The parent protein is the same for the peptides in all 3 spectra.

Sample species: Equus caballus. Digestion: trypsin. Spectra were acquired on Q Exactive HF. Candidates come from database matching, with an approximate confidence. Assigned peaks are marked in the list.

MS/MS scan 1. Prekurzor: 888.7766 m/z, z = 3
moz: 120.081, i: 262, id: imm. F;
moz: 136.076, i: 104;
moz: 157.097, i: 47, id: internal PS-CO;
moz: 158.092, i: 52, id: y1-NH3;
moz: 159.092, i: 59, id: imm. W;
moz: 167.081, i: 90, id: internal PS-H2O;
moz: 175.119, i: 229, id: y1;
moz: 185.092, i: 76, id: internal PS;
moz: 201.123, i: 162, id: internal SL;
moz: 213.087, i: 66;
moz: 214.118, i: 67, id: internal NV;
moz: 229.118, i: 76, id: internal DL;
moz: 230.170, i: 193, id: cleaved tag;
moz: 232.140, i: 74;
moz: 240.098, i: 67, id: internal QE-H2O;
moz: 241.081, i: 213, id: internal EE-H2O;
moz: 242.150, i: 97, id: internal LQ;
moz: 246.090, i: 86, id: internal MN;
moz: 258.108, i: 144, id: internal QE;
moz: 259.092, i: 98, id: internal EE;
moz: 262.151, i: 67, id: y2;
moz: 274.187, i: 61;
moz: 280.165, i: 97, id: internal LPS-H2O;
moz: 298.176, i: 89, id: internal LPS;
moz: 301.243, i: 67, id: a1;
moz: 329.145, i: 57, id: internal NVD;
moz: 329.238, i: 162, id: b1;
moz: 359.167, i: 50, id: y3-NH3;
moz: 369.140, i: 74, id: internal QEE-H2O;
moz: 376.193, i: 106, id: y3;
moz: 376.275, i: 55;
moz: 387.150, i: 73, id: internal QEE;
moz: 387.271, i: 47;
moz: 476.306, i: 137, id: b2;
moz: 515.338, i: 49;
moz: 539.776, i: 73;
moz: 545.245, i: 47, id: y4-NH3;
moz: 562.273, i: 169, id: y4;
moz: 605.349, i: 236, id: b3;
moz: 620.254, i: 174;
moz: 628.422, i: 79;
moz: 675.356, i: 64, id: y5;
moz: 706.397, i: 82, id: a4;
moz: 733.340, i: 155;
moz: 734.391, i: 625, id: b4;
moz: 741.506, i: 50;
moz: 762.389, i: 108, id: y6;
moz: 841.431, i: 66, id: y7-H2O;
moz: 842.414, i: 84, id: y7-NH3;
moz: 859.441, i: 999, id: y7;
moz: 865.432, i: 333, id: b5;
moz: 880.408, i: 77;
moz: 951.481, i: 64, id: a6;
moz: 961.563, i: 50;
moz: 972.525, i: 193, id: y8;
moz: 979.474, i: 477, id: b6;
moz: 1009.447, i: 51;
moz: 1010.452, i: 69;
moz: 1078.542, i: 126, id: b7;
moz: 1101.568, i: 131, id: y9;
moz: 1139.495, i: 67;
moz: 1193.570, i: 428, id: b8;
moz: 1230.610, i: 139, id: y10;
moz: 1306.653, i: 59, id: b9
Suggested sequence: (+229.16)-VFEEMNVDLQEELPSLWNSR (99%)

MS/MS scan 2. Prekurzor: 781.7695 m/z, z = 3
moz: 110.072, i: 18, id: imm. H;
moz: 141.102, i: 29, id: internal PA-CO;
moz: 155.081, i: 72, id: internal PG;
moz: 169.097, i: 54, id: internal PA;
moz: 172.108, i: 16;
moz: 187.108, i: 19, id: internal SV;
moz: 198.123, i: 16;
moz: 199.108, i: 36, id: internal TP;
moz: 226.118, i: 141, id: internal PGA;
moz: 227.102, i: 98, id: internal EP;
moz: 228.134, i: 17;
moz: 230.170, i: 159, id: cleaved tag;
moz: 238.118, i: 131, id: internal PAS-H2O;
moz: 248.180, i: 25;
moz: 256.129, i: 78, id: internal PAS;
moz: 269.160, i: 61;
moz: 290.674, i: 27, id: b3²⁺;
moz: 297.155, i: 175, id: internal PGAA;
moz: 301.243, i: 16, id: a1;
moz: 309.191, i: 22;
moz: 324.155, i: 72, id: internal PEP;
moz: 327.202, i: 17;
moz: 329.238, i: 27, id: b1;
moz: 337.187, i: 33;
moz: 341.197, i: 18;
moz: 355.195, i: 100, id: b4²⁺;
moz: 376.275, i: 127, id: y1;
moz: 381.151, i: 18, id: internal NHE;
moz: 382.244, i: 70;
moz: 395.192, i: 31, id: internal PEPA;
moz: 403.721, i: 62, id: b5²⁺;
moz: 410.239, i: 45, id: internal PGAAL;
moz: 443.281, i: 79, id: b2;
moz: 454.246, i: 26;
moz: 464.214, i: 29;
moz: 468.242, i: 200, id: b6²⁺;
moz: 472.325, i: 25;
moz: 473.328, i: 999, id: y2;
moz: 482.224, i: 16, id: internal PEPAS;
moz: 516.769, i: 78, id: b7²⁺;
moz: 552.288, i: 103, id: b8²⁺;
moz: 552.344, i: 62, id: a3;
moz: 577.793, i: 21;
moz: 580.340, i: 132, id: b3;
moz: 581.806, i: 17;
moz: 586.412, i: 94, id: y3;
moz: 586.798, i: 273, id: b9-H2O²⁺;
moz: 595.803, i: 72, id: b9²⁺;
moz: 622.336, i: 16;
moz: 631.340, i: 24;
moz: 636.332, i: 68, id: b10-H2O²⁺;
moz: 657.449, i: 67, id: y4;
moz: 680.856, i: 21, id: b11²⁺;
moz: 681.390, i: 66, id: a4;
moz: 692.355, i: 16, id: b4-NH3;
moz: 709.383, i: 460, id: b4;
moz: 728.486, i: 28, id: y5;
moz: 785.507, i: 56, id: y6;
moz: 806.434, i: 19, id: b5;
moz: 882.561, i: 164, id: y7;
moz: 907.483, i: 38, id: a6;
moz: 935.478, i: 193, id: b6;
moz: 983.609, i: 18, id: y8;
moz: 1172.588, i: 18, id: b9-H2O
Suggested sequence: (+229.16)-VNHEPEPASVATPGAALPK(+229.16) (99%)

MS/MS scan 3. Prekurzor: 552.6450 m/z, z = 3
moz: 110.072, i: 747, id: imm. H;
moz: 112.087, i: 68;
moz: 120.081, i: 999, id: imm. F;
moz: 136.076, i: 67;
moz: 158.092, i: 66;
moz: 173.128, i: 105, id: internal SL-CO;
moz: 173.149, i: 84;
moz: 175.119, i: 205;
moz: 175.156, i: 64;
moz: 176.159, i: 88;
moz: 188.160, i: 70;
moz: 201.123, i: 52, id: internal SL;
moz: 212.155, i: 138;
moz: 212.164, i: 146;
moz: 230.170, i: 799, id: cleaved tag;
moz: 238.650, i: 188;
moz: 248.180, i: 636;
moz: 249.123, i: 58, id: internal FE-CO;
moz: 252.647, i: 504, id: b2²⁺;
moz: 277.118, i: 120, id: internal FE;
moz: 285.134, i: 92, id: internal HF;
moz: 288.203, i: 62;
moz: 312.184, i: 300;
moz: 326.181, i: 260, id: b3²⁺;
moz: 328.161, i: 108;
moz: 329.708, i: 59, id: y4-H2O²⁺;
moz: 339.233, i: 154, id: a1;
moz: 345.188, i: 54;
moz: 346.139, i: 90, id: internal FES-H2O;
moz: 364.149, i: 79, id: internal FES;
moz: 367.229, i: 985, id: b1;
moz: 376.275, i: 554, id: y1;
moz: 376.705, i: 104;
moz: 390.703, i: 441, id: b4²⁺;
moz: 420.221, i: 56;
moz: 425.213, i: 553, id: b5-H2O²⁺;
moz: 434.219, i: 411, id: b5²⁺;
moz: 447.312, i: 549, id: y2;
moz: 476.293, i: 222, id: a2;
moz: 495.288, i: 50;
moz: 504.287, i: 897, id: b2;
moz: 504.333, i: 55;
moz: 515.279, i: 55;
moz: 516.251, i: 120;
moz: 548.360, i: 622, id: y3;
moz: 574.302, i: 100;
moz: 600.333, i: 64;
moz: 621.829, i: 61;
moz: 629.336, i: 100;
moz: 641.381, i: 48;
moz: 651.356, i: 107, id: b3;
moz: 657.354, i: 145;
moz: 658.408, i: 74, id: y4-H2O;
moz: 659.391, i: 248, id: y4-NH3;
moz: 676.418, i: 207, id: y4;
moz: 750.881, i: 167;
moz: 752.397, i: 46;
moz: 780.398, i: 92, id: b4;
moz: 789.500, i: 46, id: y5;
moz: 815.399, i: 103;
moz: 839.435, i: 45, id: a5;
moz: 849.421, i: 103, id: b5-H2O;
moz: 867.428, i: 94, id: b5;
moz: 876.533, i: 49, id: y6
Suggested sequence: (+229.16)-HHFESLQTAK(+229.16) (99%)

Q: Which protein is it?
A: Myc box-dependent-interacting protein 1 (BIN1, A0A3Q2KPL5).

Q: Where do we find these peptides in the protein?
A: HHFESLQTAK (155-164), VFEEMNVDLQEELPSLWNSR (215-234), VNHEPEPASVATPGAALPK (313-331).

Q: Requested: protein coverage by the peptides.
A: 8% of the sequence (49 out of 594 residues).